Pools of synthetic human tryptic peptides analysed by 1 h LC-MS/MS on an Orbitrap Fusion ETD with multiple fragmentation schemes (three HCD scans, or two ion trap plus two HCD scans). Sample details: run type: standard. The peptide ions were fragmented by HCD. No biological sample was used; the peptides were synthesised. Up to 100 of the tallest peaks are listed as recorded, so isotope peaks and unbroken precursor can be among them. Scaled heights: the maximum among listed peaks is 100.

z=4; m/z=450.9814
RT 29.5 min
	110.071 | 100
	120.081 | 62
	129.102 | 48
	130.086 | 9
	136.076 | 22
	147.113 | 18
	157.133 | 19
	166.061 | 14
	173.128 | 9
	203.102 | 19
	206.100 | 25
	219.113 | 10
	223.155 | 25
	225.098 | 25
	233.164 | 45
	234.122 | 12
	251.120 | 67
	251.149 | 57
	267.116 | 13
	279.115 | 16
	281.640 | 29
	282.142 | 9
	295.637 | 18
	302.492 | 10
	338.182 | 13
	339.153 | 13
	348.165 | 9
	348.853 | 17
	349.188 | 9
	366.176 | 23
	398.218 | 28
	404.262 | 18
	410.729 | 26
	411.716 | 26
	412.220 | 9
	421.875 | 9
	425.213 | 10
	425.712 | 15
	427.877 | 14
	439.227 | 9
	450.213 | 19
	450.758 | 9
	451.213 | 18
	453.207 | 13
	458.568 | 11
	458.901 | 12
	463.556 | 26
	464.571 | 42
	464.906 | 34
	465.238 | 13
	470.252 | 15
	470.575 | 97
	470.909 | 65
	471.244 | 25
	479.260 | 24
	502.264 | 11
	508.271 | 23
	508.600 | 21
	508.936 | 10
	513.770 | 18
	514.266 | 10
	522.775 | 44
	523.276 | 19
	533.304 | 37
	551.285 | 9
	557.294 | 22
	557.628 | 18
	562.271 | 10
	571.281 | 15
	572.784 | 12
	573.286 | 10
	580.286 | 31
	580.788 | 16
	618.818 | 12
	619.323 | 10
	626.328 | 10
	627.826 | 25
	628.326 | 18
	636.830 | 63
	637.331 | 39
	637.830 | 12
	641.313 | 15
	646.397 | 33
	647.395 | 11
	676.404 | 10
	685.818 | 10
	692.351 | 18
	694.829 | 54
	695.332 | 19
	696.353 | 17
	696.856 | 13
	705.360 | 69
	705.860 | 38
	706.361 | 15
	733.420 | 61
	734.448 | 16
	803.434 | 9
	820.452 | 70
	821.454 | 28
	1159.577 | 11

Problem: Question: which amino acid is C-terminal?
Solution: K (lysine).

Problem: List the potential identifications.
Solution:
1) MFLHLDSHSSLERTK: 99%

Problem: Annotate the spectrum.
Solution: {"110.07": "imm(H)", "120.08": "imm(F)", "129.10": "y1-H2O", "130.09": "y1-NH3", "147.11": "y1", "223.16": "int(LH-CO)", "225.10": "int(SH)", "251.12": "a2", "251.15": "int(LH)", "279.12": "b2", "348.85": "y9^3", "349.19": "y9^3 M+1", "366.18": "int(HLD)", "398.22": "int(FLH)", "404.26": "y3", "410.73": "y7^2", "425.21": "int(HSSL)", "453.21": "int(HLDS)", "470.25": "y8-H2O^2", "470.58": "y12^3", "470.91": "y12^3 M+1", "471.24": "y12^3 M+2", "479.26": "y8^2", "508.27": "y13^3", "508.60": "y13^3 M+1", "508.94": "y13^3 M+2", "513.77": "y9-H2O^2", "522.78": "y9^2", "523.28": "y9^2 M+1", "533.30": "y4", "557.29": "y14^3", "557.63": "y14^3 M+1", "571.28": "y10-H2O^2", "580.29": "y10^2", "580.79": "y10^2 M+1", "627.83": "y11-H2O^2", "628.33": "y11-H2O^2 M+1", "636.83": "y11^2", "637.33": "y11^2 M+1", "637.83": "y11^2 M+2", "696.35": "y12-H2O^2", "696.86": "y12-H2O^2 M+1", "705.36": "y12^2", "705.86": "y12^2 M+1", "706.36": "y12^2 M+2", "733.42": "y6", "820.45": "y7", "821.45": "y7 M+1", "1159.58": "y10"}

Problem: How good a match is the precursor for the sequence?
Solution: The calculated m/z comes out at 450.9820, for an error of -1.3 ppm.

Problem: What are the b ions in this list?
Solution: b2.

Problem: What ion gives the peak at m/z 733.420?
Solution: For m/z 733.420, the assignment is y6: the last 6 residues (SLERTK), charge 1+.

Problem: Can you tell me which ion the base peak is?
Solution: Peak m/z 110.071 -> imm(H): the immonium ion of histidine.